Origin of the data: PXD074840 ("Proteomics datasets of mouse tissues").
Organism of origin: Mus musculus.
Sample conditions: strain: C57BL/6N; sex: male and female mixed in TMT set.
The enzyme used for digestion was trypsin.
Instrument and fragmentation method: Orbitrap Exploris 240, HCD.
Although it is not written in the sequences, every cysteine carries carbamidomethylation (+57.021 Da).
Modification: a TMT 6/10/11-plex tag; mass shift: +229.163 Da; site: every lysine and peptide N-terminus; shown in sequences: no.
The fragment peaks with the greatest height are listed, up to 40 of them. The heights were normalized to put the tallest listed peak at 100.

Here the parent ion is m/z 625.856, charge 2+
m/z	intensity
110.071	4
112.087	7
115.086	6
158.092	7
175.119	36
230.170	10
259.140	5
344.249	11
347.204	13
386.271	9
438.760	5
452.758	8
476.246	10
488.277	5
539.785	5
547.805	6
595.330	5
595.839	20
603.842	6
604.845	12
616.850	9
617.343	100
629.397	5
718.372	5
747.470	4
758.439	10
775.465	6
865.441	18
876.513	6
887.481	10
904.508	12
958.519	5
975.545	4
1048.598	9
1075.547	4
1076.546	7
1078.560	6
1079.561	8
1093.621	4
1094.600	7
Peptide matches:
1. RFLEEATR - firm, 99%
PTMs: only the fixed ones
Monoisotopic mass: 1249.6982 Da
Explained intensity: 71%
Bonds covered: 6 of 7
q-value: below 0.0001
Species: Mus musculus
Matched peaks: 617.343 precursor-NH3²⁺, 175.119 y1, 865.441 y7, 347.204 y3, 904.508 b5, 476.246 y4, 887.481 b5-NH3, 230.170 whole tag, 758.439 b4-NH3, 386.271 b1, 616.850 precursor-H2O²⁺, 452.758 b5²⁺, 158.092 y1-NH3, 112.087 imm R-NH3, 775.465 b4, 876.513 a5, 259.140 y2-NH3, 958.519 b6-NH3, 488.277 b6²⁺, 629.397 b3-NH3, 718.372 y6, 975.545 b6, 747.470 a4